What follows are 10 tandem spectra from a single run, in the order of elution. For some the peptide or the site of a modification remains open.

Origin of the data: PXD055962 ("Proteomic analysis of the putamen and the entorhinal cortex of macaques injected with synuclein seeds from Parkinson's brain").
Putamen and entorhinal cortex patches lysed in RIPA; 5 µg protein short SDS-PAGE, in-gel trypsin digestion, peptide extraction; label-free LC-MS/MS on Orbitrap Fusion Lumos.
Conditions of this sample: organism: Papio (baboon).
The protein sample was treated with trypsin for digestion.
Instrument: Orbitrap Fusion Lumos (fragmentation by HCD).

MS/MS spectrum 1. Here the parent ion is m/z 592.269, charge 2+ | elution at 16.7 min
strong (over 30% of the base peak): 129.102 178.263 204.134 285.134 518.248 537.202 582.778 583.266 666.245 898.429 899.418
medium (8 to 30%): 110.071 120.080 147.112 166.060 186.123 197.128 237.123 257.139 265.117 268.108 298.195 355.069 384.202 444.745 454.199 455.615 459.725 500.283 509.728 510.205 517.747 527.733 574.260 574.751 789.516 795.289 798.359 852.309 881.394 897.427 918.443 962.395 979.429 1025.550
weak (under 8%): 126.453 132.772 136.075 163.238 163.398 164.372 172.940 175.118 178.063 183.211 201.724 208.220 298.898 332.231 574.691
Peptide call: FHVEEEGKGK and an aluminium ion in place of three protons (+23.958 Da), position not fixed by the fragments
Estimated probability: 90%
Assignments: 147.112 = y(1) +K, 204.134 = y(2) +G, 332.231 = y(3) +K, 285.134 = b(2) +FH, 384.202 = b(3) +V, 537.202 = b(4) +E(+23.96), 666.245 = b(5) +E, 795.289 = b(6) +E, 852.309 = b(7) +G, 129.102 = y(1)-H2O, 186.123 = y(2)-H2O, 500.283 = y(5)-H2O, 881.394 = y(8)-H2O, 509.728 = y(9)-H2O^2, 962.395 = b(8)-H2O, 257.139 = a(2), 583.266 = prec-H2O^2, 110.071 = imm. H, 120.080 = imm. F

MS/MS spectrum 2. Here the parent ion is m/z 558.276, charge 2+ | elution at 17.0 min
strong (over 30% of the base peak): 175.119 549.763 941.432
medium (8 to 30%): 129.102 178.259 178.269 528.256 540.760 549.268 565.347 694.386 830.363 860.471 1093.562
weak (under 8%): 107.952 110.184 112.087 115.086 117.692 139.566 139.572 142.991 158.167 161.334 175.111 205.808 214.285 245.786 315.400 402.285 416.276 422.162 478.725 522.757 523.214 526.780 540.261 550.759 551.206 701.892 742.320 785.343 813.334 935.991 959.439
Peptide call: AAQEEYVKR and a sodium ion in place of a proton (+21.982 Da), position not fixed by the fragments
Estimated probability: 90%
Assignments: 175.119 = y(1) +R, 402.285 = y(3) +VK, 565.347 = y(4) +Y, 694.386 = y(5) +E, 522.757 = y(8)^2 +AQE(+21.98), 422.162 = b(4), 551.206 = b(5) +E, 813.334 = b(7) +YV, 941.432 = b(8) +K, 478.725 = y(7)-NH3^2, 115.086 = a(2), 523.214 = a(5), 785.343 = a(7), 549.268 = prec-H2O^2, 549.763 = prec-NH3^2, 112.087 = imm. R-NH3

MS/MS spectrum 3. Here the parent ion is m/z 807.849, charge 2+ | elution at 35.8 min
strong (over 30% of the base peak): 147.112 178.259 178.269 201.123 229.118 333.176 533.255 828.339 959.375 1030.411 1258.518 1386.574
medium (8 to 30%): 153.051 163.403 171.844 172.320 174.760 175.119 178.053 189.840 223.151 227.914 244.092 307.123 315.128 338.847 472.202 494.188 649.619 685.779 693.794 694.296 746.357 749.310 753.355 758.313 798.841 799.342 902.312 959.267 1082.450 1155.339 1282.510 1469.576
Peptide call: VEQDLAMGTDAEGEK and a sodium ion in place of a proton (+21.982 Da), position not fixed by the fragments
Estimated probability: 90%
Assignments: 147.112 = y(1) +K, 333.176 = y(3) +GE, 533.255 = y(5) +AE, 828.339 = y(8) +GTD(+21.98), 959.375 = y(9) +M, 1030.411 = y(10) +A, 1258.518 = y(12) +DL, 1386.574 = y(13) +Q, 693.794 = y(13)^2, 758.313 = y(14)^2 +E, 229.118 = b(2) +VE, 472.202 = b(4) +QD, 1082.450 = b(10), 1282.510 = b(12) +AE, 749.310 = y(14)-H2O^2, 201.123 = a(2), 798.841 = prec-H2O^2, 799.342 = prec-NH3^2, 244.092 = QD internal, 694.296 = y(13)^2 isotope

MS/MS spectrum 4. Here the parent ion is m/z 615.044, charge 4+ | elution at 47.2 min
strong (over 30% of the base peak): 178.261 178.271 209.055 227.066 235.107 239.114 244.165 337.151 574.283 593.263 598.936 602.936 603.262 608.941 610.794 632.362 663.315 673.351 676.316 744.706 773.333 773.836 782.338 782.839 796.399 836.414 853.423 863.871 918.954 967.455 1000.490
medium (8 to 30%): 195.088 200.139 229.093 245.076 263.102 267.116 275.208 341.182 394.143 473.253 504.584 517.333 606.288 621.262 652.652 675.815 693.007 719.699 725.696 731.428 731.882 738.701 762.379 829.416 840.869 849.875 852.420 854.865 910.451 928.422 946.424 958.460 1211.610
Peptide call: unassigned

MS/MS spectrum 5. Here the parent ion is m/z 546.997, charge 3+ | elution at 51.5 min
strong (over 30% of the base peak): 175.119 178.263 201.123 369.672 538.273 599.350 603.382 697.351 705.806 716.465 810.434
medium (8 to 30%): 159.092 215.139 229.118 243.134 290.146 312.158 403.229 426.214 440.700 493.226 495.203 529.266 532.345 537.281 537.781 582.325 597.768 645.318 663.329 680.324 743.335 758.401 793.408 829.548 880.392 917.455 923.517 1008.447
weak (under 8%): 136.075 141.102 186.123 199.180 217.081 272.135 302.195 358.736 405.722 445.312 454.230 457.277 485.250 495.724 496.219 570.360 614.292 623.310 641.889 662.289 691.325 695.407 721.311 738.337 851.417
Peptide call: DLKPENLLLASKLK(+57.02)
Estimated probability: 65%
Other possibilities: DLKPENLLLASK(+57.02)LK - 10%; something else - 25%
Assignments for the first candidate: 445.312 = y(3) +KLK(+57.02), 532.345 = y(4) +S, 603.382 = y(5) +A, 302.195 = y(5)^2, 716.465 = y(6) +L, 358.736 = y(6)^2, 829.548 = y(7) +L, 641.889 = y(11)^2, 229.118 = b(2) +DL, 697.351 = b(6), 810.434 = b(7) +L, 405.722 = b(7)^2, 923.517 = b(8) +L, 186.123 = y(1)-H2O, 680.324 = b(6)-NH3, 793.408 = b(7)-NH3, 201.123 = a(2), 454.230 = PENL internal

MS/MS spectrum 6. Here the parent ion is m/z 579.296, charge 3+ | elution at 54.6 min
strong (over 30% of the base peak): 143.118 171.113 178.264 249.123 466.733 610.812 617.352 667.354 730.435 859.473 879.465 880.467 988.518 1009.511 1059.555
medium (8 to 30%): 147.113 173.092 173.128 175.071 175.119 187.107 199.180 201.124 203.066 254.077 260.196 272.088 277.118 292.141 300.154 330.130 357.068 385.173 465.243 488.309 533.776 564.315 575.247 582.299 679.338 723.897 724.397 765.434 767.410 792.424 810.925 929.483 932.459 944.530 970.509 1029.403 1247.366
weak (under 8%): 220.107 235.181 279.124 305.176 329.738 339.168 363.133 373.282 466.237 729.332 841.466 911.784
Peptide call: DSSILGPHHLDE(+14.02)FVR
Estimated probability: 85%
Other possibilities: something else - 15%
Assignments: 175.119 = y(1) +R, 564.315 = y(4) +E(+14.02)FV, 679.338 = y(5) +D, 792.424 = y(6) +L, 929.483 = y(7) +H, 465.243 = y(7)^2, 533.776 = y(8)^2 +H, 582.299 = y(9)^2 +P, 610.812 = y(10)^2 +G, 667.354 = y(11)^2 +L, 723.897 = y(12)^2 +I, 767.410 = y(13)^2 +S, 810.925 = y(14)^2 +S, 203.066 = b(2) +DS, 272.088 = b(3)-H2O, 385.173 = b(4)-H2O, 175.071 = a(2), 292.141 = GPH internal, 724.397 = y(12)^2 isotope

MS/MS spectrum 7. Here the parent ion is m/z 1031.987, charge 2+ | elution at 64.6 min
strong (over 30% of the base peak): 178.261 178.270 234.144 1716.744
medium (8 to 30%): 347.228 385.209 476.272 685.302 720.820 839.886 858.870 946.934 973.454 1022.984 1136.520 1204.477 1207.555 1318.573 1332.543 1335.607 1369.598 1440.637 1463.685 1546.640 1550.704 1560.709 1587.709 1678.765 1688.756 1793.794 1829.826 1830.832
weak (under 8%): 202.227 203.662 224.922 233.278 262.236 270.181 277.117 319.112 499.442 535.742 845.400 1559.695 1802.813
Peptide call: GIVDQSQQAYQEAFEISK, carrying a sodium ion in place of a proton (+21.982 Da) at an undetermined site
Estimated probability: 90%
Assignments: 234.144 = y(2) +SK, 347.228 = y(3) +I, 476.272 = y(4) +E, 845.400 = y(7) +E(+21.98)AF, 973.454 = y(8) +Q, 1136.520 = y(9) +Y, 1207.555 = y(10) +A, 1335.607 = y(11) +Q, 1463.685 = y(12) +Q, 1550.704 = y(13) +S, 1678.765 = y(14) +Q, 839.886 = y(14)^2, 1793.794 = y(15) +D, 946.934 = y(16)^2 +V, 270.181 = b(3) +GIV, 385.209 = b(4) +D, 1369.598 = b(12), 1440.637 = b(13) +A, 1587.709 = b(14) +F, 1716.744 = b(15) +E, 1829.826 = b(16) +I, 1688.756 = a(15), 1022.984 = prec-H2O^2, 277.117 = FE internal, 1830.832 = b(16) isotope

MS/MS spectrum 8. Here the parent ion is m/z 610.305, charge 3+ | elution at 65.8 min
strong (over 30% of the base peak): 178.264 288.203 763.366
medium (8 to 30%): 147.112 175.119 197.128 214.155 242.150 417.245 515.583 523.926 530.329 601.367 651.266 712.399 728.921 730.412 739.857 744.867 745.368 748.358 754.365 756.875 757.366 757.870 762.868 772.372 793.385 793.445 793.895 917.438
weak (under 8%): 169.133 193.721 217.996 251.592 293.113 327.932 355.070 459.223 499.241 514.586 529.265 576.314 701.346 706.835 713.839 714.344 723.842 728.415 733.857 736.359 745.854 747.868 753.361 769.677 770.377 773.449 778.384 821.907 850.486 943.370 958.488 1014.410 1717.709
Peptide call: AAVPSGASTGIYEALELR with an aluminium ion in place of three protons (+23.958 Da); the site is not settled
Estimated probability: 90%
Assignments: 175.119 = y(1) +R, 288.203 = y(2) +L, 417.245 = y(3) +E, 530.329 = y(4) +L, 601.367 = y(5) +A, 754.365 = y(6) +E(+23.96), 917.438 = y(7) +Y, 459.223 = y(7)^2, 745.854 = y(14)^2, 242.150 = b(3) +AAV, 736.359 = y(6)-H2O, 214.155 = a(3)

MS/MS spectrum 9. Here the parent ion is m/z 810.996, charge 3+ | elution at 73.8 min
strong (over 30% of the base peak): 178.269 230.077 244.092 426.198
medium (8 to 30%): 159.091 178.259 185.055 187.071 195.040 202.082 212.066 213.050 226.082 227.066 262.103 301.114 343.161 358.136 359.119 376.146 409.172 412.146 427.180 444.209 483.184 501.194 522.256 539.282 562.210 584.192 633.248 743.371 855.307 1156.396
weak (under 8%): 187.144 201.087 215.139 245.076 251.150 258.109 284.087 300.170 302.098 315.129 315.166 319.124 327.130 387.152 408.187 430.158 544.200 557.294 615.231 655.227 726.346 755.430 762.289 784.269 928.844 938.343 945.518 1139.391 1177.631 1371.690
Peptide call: DNLTLWTSDTQGDEAEAGEGGEN, carrying a sodium ion in place of a proton (+21.982 Da) at an undetermined site
Estimated probability: 90%
Assignments: 262.103 = y(2) +EN, 319.124 = y(3) +G, 376.146 = y(4) +G, 584.192 = y(6) +GE(+21.98), 655.227 = y(7) +A, 784.269 = y(8) +E, 855.307 = y(9) +A, 1156.396 = y(12) +GDE, 230.077 = b(2) +DN, 343.161 = b(3) +L, 444.209 = b(4) +T, 557.294 = b(5) +L, 743.371 = b(6) +W, 244.092 = y(2)-H2O, 245.076 = y(2)-NH3, 301.114 = y(3)-H2O, 302.098 = y(3)-NH3, 358.136 = y(4)-H2O, 359.119 = y(4)-NH3, 212.066 = b(2)-H2O, 213.050 = b(2)-NH3, 426.198 = b(4)-H2O, 427.180 = b(4)-NH3, 539.282 = b(5)-H2O, 726.346 = b(6)-NH3, 202.082 = a(2), 315.166 = a(3), 187.071 = GE internal, 187.144 = LT-CO internal, 201.087 = EA internal, 215.139 = LT internal, 258.109 = EAG internal, 300.170 = LW internal, 430.158 = QGDE internal, 159.091 = imm. W

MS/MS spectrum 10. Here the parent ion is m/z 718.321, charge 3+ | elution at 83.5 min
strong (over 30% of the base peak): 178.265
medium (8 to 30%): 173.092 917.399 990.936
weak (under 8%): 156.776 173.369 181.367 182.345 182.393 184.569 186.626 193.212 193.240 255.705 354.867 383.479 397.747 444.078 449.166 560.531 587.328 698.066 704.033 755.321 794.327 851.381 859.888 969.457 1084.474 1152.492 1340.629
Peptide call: TAFDDAIAELDTLNEDSYK + a sodium ion in place of a proton (+21.982 Da) (site open)
Estimated probability: 40%
Other possibilities: something else - 60%
Assignments: 755.321 = y(6), 969.457 = y(8) +TL, 1084.474 = y(9) +D, 859.888 = y(15)^2, 917.399 = y(16)^2 +D, 990.936 = y(17)^2 +F, 173.092 = b(2) +TA, 851.381 = y(7)-NH3